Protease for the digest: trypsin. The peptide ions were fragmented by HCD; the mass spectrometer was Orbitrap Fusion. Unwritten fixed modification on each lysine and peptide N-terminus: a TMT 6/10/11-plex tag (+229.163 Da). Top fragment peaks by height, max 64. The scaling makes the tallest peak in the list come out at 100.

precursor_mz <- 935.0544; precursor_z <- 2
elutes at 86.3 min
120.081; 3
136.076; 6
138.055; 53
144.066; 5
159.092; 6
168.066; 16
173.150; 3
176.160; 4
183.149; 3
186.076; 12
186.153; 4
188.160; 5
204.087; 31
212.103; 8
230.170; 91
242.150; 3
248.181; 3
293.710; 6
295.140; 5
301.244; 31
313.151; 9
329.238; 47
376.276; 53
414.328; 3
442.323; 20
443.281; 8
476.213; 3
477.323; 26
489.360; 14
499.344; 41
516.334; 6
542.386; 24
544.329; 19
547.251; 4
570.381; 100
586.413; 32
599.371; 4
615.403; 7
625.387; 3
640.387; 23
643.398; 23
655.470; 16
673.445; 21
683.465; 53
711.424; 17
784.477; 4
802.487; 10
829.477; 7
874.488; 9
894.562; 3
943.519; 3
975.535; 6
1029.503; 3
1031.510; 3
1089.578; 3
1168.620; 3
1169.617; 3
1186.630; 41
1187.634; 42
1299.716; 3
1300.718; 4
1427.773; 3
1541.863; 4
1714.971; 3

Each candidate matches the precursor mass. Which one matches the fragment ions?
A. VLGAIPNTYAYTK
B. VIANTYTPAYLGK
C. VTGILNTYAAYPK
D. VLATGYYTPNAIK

Option A. Matches among the b and y ions: 16 for A, 4 for B, 2 for C and 5 for D.

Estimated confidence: good, 90%
Ions assigned: b4 570.381; intact tag 230.170; b5 683.465; y1 376.276; b1 329.238; y8 isotope 1187.634; y8 1186.630; b3 499.344; a1 301.244; y2 477.323; a4 542.386; y3 640.387; b2 442.323; y4 711.424; a5 655.470; y5 874.488; internal-PNT 313.151; internal-PN 212.103; y6 975.535; Y immonium 136.076; internal-PNT-H2O 295.140; internal-PNTYA 547.251; y9 isotope 1300.718; y8-H2O isotope 1169.617; y7 1089.578; internal-PNTY 476.213; a2 414.328; y11 1427.773; internal-LGA 242.150; y8-H2O 1168.620; y9 1299.716; b7 894.562